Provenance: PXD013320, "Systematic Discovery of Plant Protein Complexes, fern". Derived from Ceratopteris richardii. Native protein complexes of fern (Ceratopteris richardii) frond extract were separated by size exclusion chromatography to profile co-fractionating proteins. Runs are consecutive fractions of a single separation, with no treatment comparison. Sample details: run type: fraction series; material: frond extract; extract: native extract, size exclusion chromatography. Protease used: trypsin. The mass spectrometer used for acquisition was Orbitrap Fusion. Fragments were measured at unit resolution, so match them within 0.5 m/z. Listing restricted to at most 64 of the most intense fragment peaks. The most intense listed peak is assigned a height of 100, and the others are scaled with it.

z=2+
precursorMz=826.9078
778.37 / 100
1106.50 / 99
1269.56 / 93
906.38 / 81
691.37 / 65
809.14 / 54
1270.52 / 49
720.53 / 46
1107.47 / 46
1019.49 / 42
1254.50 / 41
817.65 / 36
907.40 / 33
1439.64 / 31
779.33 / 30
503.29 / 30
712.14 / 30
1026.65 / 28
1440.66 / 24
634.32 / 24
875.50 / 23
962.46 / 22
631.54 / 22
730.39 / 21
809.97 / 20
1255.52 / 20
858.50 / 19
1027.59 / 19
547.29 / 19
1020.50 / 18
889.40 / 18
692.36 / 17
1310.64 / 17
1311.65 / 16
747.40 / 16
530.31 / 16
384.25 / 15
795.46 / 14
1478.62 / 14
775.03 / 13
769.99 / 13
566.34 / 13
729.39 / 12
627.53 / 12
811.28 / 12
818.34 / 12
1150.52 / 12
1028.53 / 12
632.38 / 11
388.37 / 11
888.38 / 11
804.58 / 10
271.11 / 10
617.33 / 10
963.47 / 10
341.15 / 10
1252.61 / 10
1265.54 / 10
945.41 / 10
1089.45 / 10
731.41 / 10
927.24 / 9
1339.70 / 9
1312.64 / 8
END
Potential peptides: {"NVGLYSLQSGMDNVR": "99%"}
Mods: none | Elemental formula: C69H113N21O24S | Calculated monoisotopic mass: 1651.7988 Da | Matched intensity: 74% | Bonds covered: 12 of 14 | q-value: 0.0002 | From protein: Ferredoxin--nitrite reductase, chloroplastic (KP509_19G051000, A0A8T2SM98) | Protein positions: 237-251 | Organism: Ceratopteris richardii
Annotated peaks:
- b3, 271.11
- b4, 384.25
- y3, 388.37
- y4, 503.29
- b5-NH3, 530.31
- b5, 547.29
- b6-NH3, 617.33
- y5 or b6, 634.32
- y6, 691.37
- y6 isotope, 692.36
- y13 2+, 720.53
- b7-H2O, 729.39
- b7-NH3, 730.39
- b7-NH3 isotope, 731.41
- b7, 747.40
- y14 2+, 769.99
- y7, 778.37
- y7 isotope, 779.33
- p-H2O 2+, 817.65
- b8-NH3, 858.50
- b8, 875.50
- y8-H2O, 888.38
- y8-NH3, 889.40
- y8, 906.38
- y8 isotope, 907.40
- b9-NH3, 945.41
- b9, 962.46
- b9 isotope, 963.47
- y9, 1019.49
- y9 isotope, 1020.50
- y10-NH3, 1089.45
- y10, 1106.50
- y10 isotope, 1107.47
- b11, 1150.52
- b12, 1265.54
- y11, 1269.56
- y11 isotope, 1270.52
- y13, 1439.64
- y13 isotope, 1440.66
- b14, 1478.62